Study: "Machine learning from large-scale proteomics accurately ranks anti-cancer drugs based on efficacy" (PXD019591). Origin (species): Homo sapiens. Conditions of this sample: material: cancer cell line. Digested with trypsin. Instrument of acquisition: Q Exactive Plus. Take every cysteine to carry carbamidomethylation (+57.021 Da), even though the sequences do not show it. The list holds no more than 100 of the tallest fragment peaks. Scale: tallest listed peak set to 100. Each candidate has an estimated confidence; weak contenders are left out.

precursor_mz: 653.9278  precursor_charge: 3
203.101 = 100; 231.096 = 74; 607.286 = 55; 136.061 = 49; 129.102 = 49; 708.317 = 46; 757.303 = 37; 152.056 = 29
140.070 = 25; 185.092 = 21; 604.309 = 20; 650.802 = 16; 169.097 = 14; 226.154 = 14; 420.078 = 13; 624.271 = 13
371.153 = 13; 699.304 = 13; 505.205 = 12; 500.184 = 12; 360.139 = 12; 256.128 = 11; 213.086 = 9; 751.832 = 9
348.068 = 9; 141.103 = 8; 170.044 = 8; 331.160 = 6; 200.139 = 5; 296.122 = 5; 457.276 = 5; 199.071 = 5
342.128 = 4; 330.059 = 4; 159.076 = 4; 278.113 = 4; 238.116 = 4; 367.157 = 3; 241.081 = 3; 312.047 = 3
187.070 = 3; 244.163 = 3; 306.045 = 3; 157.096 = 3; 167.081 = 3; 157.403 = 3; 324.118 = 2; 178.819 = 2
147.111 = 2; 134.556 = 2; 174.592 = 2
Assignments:
757.303 → y(14)++
231.096 → b(2)+
360.139 → b(3)+
331.160 → y(3)-H2O+
624.271 → y(12)-H3PO4++
708.317 → y(14)-H3PO4++
751.832 → y(15)-H3PO4++
213.086 → b(2)-H2O+
342.128 → b(3)-H2O+
203.101 → a(2)+
141.103 → internal PA-CO
157.096 → internal SP-CO
159.076 → internal GE-CO
167.081 → internal SP-H2O
169.097 → internal PA
185.092 → internal SP
187.070 → internal GE
200.139 → internal AK
238.116 → internal SPA-H2O
256.128 → internal SPA
457.276 → internal KEAK
Proposed peptides:
1. TEESPAS[+79.9663]DEAGEKEAKSD	30%
2. TEESPASDEAGEKEAKS[+79.9663]D	30%
3. other	40%
Observed mass: 1958.762 Da